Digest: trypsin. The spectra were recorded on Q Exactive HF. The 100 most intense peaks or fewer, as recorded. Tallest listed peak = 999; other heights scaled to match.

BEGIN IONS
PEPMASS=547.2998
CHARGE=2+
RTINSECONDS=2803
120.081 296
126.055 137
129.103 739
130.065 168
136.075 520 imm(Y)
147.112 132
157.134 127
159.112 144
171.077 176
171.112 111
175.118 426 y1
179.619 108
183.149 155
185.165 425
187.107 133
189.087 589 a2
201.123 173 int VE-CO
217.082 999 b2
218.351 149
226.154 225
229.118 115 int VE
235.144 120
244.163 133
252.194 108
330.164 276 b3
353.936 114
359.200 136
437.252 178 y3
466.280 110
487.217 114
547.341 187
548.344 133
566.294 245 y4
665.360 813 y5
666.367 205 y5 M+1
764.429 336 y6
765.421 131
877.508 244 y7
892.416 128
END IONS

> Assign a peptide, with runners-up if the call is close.
1. SELVVEYVR | confident

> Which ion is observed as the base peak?
That peak, m/z 217.082, is b2: the first 2 residues (SE), charge 1+.